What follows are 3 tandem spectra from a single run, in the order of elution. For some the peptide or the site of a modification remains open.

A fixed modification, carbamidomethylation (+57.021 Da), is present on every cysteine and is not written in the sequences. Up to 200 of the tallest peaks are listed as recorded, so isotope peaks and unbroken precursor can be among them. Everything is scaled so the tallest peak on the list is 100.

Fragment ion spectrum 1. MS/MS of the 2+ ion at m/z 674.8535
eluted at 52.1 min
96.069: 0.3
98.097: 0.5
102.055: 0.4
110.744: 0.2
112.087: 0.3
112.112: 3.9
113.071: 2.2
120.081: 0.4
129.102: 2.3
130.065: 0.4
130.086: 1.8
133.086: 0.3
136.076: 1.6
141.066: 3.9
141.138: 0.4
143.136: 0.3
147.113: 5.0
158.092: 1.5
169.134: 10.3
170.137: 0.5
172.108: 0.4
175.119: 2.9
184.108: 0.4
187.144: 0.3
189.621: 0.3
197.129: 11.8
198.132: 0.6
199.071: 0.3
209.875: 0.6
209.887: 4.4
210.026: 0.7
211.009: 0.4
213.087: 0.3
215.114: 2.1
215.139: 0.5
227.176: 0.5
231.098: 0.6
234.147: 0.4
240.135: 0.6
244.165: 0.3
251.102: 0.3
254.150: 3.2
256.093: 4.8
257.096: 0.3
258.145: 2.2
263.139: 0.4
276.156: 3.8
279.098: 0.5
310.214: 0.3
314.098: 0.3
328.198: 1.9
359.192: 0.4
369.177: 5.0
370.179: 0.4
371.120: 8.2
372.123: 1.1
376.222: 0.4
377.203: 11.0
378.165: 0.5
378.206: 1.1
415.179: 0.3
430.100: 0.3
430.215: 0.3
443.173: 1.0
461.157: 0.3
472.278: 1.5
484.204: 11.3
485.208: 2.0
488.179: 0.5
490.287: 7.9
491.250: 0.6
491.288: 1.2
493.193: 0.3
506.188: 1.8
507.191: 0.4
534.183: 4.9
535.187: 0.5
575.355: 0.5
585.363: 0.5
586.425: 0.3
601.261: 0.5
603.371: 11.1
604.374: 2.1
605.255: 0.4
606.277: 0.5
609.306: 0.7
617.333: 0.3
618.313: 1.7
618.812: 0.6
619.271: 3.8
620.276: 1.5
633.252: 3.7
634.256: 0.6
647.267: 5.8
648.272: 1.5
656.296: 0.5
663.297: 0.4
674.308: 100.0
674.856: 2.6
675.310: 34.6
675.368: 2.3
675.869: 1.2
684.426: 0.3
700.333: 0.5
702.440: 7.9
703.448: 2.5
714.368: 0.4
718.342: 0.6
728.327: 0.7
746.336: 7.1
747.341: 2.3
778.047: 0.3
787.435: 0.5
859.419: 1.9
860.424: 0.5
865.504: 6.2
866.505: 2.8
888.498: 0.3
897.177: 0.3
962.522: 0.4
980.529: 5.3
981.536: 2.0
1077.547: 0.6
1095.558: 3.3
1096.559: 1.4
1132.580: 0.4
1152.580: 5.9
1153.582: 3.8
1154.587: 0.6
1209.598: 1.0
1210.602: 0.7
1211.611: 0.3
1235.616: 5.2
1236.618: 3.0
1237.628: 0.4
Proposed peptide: [Delta:H(2)C(2)]-LGGDDYVLLTEK 0.90
PTMs: an acetaldehyde adduct on the N-terminus | Mass error: +0.2 ppm | Intensity explained: 46% | Protein match: Co-chaperonin GroES (groES, Q05971) | Taxon: Synechocystis sp. | Measured neutral mass: 1347.692 Da
Interpreted peaks: E immonium 102.055, a1 112.112, y1-H2O 129.102, y1-NH3 130.086, Y immonium 136.076, y1 147.113, a2 169.134, a2+i 170.137, internal-LT-CO 187.144, b2 197.129, b2+i 198.132, internal-TE-H2O 213.087, internal-LT 215.139, internal-LL 227.176, internal-TE 231.098, internal-DY-CO 251.102, b3 254.150, y2-H2O 258.145, internal-YV 263.139, y2 276.156, internal-DY 279.098, y3-H2O 359.192, b4 369.177, b4+i 370.179, internal-YVL 376.222, y3 377.203, internal-DYV 378.165, y3+i 378.206, y4-H2O 472.278, b5 484.204, b5+i 485.208, y4 490.287, internal-DYVL 491.250, y4+i 491.288, internal-DDYV 493.193, y5-H2O 585.363, y5 603.371, y5+i 604.374, a6 619.271, a6+i 620.276, b6 647.267, b6+i 648.272, precursor²⁺ 674.856, y6-H2O 684.426, y6 702.440, y6+i 703.448, a7 718.342, b7-H2O 728.327, b7 746.336, b7+i 747.341, b8 859.419, b8+i 860.424, y7 865.504, y7+i 866.505, y8-H2O 962.522, y8 980.529, y8+i 981.536, y9-H2O 1077.547, y9 1095.558, y9+i 1096.559, y10 1152.580, y10+i 1153.582, y10+2i 1154.587, y11 1209.598, y11+i 1210.602, y11+2i 1211.611

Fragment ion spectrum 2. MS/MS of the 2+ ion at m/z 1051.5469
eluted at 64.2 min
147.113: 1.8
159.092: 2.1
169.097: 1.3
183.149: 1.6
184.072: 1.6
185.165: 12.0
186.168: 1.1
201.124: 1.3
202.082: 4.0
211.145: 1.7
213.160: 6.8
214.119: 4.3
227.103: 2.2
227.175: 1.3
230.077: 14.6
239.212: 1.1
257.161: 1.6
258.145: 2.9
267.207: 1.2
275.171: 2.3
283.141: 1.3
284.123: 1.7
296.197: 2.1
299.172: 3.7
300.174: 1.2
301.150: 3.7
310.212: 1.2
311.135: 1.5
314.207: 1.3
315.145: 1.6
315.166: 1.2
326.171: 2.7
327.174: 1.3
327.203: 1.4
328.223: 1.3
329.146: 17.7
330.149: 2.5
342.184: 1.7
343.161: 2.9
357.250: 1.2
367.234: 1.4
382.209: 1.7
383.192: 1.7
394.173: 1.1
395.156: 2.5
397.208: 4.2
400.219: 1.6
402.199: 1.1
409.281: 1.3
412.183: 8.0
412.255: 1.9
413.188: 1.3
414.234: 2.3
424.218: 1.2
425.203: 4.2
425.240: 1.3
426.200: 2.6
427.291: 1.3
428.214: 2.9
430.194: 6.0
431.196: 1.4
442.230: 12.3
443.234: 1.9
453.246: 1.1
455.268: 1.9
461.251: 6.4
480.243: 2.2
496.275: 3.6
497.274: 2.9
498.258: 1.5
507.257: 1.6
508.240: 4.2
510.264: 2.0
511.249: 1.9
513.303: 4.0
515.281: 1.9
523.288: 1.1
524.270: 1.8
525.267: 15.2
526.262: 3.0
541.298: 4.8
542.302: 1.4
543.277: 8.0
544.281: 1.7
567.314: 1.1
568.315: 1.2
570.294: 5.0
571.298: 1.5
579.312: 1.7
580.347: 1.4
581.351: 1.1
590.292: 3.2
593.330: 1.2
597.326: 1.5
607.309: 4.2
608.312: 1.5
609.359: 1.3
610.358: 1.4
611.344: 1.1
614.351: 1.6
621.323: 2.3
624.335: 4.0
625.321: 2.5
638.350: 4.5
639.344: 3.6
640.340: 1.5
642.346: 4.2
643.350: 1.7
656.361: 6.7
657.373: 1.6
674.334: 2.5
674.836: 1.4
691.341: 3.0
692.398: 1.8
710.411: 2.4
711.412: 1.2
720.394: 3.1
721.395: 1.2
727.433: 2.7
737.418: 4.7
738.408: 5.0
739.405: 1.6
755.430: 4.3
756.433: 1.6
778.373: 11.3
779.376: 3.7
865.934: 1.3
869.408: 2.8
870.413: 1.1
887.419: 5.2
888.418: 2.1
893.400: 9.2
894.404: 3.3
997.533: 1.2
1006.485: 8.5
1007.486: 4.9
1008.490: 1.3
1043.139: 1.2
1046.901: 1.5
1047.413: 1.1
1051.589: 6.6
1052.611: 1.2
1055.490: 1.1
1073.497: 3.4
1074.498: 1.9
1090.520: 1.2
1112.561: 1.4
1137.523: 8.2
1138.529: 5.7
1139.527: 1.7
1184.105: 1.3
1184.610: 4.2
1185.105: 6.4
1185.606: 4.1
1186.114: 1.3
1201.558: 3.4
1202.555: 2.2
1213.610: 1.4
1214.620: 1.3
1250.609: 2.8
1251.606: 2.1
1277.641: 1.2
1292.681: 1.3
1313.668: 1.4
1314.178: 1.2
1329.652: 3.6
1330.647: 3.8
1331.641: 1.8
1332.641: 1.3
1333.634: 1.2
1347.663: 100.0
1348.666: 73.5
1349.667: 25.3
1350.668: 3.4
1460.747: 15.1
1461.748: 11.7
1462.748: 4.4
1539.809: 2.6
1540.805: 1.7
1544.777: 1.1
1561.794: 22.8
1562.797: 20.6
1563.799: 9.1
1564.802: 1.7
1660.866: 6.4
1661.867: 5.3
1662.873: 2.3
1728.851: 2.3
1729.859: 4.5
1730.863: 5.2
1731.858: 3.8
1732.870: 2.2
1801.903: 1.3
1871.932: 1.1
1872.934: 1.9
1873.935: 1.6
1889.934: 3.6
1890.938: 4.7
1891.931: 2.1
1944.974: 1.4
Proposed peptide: LVN[Deamidated]NVTLPLMLDSTEWQK 0.60 or LVNN[Deamidated]VTLPLMLDSTEWQK 0.35
The peaks do not settle the modification site.
Protein match: Methionine synthase (metH, Q55786) | Taxon: Synechocystis sp. | Measured neutral mass: 2101.079 Da
Interpreted peaks, taking the likeliest candidate: y1 147.113, W immonium 159.092, internal-LP-CO 183.149, a2 185.165, a2+i 186.168, internal-VT 201.124, internal-N[Deamidated]N-CO 202.082, internal-LP 211.145, b2 213.160, internal-NV 214.119, internal-N[Deamidated]N 230.077, y2-H2O 257.161, y2-NH3 258.145, y2 275.171, internal-VTL-H2O 296.197, internal-VTL 314.207, internal-WQ 315.145, internal-NVT 315.166, internal-VN[Deamidated]N 329.146, internal-VN[Deamidated]N+i 330.149, internal-PLM 342.184, a4 414.234, b4-H2O 424.218, b4-NH3 425.203, internal-VN[Deamidated]NV 428.214, internal-N[Deamidated]NVT 430.194, internal-N[Deamidated]NVT+i 431.196, b4 442.230, b4+i 443.234, internal-LPLM 455.268, y3 461.251, a5 513.303, b5-H2O 523.288, b5-NH3 524.270, b5 541.298, b5+i 542.302, internal-PLMLD 570.294, internal-PLMLD+i 571.298, y4 590.292, a6 614.351, b6-H2O 624.335, b6-NH3 625.321, b6 642.346, b6+i 643.350, y11²⁺ 674.334, y11²⁺+i 674.836, y5 691.341, a7 727.433, b7-H2O 737.418, b7-NH3 738.408, b7-NH3+i 739.405, b7 755.430, b7+i 756.433, y6 778.373, y6+i 779.376, y7 893.400, y7+i 894.404, y8 1006.485, y8+i 1007.486, y8+2i 1008.490, y9 1137.523, y9+i 1138.529, y9+2i 1139.527, y10 1250.609, y10+i 1251.606, y11-H2O 1329.652, y11-NH3 1330.647, y11-NH3+i 1331.641, y11-NH3+2i 1332.641, y11-NH3+3i 1333.634, y11 1347.663, y11+i 1348.666, y11+2i 1349.667, y11+3i 1350.668, y12 1460.747, y12+i 1461.748, y12+2i 1462.748, y13-NH3 1544.777, y13 1561.794, y13+i 1562.797, y13+2i 1563.799, y13+3i 1564.802, y14 1660.866, y14+i 1661.867, y14+2i 1662.873, y16-H2O 1871.932, y16-H2O+i 1872.934, y16-H2O+2i 1873.935, y16 1889.934, y16+i 1890.938, y16+2i 1891.931

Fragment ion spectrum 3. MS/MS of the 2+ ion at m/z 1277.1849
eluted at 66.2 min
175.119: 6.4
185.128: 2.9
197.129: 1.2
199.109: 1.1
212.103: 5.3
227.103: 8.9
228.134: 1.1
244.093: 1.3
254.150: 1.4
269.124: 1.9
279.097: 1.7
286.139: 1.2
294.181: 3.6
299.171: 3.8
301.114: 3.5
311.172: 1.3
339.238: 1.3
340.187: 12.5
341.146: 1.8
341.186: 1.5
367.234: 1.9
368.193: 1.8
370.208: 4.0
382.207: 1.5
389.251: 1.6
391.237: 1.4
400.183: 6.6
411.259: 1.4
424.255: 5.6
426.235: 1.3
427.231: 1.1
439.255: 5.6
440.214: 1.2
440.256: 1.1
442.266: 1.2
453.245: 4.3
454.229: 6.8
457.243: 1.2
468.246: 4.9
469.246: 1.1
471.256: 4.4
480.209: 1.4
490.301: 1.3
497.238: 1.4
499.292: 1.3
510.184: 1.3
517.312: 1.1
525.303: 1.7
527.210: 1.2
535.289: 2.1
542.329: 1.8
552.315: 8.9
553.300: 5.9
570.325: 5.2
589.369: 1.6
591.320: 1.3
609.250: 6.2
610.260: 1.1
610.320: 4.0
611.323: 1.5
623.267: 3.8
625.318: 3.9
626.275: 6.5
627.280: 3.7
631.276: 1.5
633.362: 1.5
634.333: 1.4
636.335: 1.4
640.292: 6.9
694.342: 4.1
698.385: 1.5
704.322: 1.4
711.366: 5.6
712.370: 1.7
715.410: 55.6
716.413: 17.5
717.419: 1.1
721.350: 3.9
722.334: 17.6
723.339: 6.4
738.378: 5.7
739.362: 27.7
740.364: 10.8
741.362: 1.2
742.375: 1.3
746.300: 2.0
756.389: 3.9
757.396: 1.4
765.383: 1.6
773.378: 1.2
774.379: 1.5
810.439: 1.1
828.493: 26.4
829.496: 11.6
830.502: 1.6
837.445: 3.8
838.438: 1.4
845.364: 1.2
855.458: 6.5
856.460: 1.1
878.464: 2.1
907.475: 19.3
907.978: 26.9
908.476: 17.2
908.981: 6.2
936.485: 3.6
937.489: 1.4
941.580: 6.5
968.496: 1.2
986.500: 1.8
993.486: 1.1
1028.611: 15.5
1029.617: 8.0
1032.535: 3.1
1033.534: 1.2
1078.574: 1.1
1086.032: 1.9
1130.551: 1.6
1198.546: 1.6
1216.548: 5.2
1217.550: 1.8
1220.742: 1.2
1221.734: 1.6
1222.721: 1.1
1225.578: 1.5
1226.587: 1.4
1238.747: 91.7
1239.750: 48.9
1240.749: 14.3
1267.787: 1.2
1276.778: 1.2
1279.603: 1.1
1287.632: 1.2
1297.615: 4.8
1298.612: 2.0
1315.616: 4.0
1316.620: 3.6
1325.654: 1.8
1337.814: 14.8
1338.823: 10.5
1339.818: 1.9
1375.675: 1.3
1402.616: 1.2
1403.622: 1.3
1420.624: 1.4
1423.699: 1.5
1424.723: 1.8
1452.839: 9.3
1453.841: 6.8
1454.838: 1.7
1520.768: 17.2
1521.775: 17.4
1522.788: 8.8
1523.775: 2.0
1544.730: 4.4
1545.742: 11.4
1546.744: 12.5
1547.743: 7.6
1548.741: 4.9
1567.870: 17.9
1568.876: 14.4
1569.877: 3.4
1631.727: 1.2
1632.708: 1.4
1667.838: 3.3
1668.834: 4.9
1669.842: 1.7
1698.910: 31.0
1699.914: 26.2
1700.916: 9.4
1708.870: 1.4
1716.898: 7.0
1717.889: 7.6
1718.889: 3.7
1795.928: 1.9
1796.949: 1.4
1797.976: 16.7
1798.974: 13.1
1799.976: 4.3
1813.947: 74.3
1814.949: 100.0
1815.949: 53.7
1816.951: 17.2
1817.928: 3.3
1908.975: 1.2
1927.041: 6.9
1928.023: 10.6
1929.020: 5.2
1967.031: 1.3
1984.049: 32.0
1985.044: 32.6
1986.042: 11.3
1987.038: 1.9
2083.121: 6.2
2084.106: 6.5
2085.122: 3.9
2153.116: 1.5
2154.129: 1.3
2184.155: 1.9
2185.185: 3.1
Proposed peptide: ALGQTVGEVMN[Deamidated]DVPISILPTQTLR 0.99
PTMs: deamidation on N11 | Mass error: +1.3 ppm | Intensity explained: 51% | Protein match: IMP dehydrogenase (guaB, Q55552) | Taxon: Synechocystis sp. | Measured neutral mass: 2552.355 Da
Interpreted peaks: y1 175.119, b2 185.128, internal-VP 197.129, internal-PT 199.109, internal-VGE 286.139, internal-LGQ 299.171, b4 370.208, y3 389.251, internal-PISI 411.259, b5-H2O 453.245, b5-NH3 454.229, b5 471.256, y4 517.312, a6 542.329, b6-H2O 552.315, b6-NH3 553.300, b6 570.325, b7-NH3 610.320, b7-NH3+i 611.323, y6-NH3 698.385, y6 715.410, y6+i 716.413, y6+2i 717.419, b8-H2O 738.378, b8-NH3 739.362, b8-NH3+i 740.364, b8-NH3+2i 741.362, b8 756.389, b8+i 757.396, y7 828.493, y7+i 829.496, y7+2i 830.502, b9-H2O 837.445, b9 855.458, b9+i 856.460, y8 941.580, b10-H2O 968.496, b10 986.500, y9 1028.611, y9+i 1029.617, b12-H2O 1198.546, b12 1216.548, b12+i 1217.550, y11-H2O 1220.742, y11 1238.747, y11+i 1239.750, y11+2i 1240.749, a13 1287.632, b13-H2O 1297.615, b13-H2O+i 1298.612, b13 1315.616, b13+i 1316.620, y12 1337.814, y12+i 1338.823, y12+2i 1339.818, y13 1452.839, y13+i 1453.841, y13+2i 1454.838, y14 1567.870, y14+i 1568.876, y14+2i 1569.877, y15 1698.910, y15+i 1699.914, y15+2i 1700.916, y16 1797.976, y16+i 1798.974, y16+2i 1799.976, y18-NH3 1967.031, y18 1984.049, y18+i 1985.044, y18+2i 1986.042, y18+3i 1987.038, y19 2083.121, y20 2184.155

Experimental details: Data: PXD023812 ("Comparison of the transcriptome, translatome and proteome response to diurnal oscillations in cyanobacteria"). Sample from Synechocystis sp. PCC 6803 substr. GT-I. The study asks why oscillating transcription under day-night cycles does not translate into oscillating protein levels in cyanobacteria. Synechocystis sp. PCC 6803 was grown in a turbidostat photobioreactor under an artificial sinusoidal day-night light regime and sampled at five diurnal time points in duplicate. The runs are the shotgun proteomics layer of a transcriptome, translatome and proteome comparison. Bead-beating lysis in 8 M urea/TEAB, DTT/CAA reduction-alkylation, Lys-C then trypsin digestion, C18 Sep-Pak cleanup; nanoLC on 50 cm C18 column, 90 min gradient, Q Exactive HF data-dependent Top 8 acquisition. Recorded for this sample: strain: PCC 6803 substrain GT-I; material: cells; medium: BG-11; setting: turbidostat photobioreactor, artificial day-night light regime, 7% CO2. Cleaved with trypsin. Mass spectrometer: Q Exactive HF. Fragmentation method: HCD.